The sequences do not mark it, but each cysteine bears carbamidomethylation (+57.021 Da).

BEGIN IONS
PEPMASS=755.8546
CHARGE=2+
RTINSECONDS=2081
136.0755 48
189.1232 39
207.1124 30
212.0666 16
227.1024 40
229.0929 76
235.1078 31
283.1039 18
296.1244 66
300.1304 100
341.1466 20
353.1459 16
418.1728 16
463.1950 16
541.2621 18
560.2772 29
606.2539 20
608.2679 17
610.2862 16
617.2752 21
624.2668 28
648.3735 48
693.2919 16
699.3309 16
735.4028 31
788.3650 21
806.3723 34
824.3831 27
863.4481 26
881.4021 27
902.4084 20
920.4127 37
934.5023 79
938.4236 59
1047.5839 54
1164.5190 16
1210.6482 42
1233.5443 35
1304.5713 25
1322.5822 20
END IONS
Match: YASGSSASLGGPESAVA
Conf.: strong, 90%
Not ruled out: -
Monoisotopic mass: 1509.6947 Da; Precursor error: -0.0 ppm; Explained intensity: 39%; Cleavages seen: 7 of 16; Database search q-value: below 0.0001; Organism: Homo sapiens
Interpreted peaks:
mz,ion
189.12,y2+
235.11,b2+
624.27,b7+
824.38,b9+
881.40,b10+
938.42,b11+
1164.52,b13+
1322.58,b15+
606.25,b7-H2O+
693.29,b8-H2O+
806.37,b9-H2O+
920.41,b11-H2O+
1233.54,b14-H2O+
1304.57,b15-H2O+
207.11,a2+
341.15,internal-GGPE
136.08,imm. Y

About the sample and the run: Sample organism: Homo sapiens. Sample conditions: strain: PC-3; material: cells; extract: streptavidin pull-down of APEX-biotinylated proteins; silac mix: light empty-vector APEX control and heavy APEX-G3BP1. Proteolysis: trypsin. The mass spectrometer used was Orbitrap Fusion Lumos, with HCD as the fragmentation method.